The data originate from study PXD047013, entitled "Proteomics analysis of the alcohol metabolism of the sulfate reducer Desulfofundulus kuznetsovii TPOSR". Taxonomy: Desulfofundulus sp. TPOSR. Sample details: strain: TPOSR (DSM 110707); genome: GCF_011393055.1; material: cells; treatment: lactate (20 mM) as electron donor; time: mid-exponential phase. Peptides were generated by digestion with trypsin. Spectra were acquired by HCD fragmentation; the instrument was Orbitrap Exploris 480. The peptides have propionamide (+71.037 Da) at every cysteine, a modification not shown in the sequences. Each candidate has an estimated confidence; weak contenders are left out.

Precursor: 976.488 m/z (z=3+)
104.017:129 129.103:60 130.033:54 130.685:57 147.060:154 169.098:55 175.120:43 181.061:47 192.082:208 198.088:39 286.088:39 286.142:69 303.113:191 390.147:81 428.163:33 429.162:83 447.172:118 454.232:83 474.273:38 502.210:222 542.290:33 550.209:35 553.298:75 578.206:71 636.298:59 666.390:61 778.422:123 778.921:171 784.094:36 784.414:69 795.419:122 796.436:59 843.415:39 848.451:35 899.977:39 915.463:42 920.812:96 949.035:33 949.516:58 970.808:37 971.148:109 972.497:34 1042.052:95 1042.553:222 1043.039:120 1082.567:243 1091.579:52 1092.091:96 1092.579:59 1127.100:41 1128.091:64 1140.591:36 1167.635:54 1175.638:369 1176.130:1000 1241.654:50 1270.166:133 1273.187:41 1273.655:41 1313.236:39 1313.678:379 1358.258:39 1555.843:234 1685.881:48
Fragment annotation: y1 (175.12), y5 (636.30), y7 (848.45), y9 (1082.57), y13 (1555.84), y13++ (778.42), y16++ (949.04), y18++ (1042.05), y19++ (1091.58), y20++ (1127.10), y21++ (1175.64), b2 (303.11), b3 (390.15), b4 (447.17), b5 (578.21), b2-NH3 (286.09), b4-H2O (429.16), a1 (147.06), precursor-NH3+++ (970.81), internal-VGE (286.14), internal-PAVGE (454.23), internal-PFTK (474.27), internal-PAVGEV (553.30), y13++ 13C (778.92), precursor-NH3+++ 13C (971.15), y18++ 13C (1042.55), y21++ 13C (1176.13)
Top hit: CQSGMPAVGEVLEPFTKPHLVSGWMR
Reliability: 0.90
Mods: only the fixed ones
Elemental formula: C130H203N35O36S3
Intensity explained: 58%
Protein match: Fructose-1,6-bisphosphate aldolase/phosphatase (fbp, A0A1M6EZI1)
Position in protein: 239-264
Measured neutral mass: 2926.442 Da
Order not shown by the fragments: C1-Q2, G9-E10, V11-E13, P14-K17, P18-H19, L20-V21, S22-M25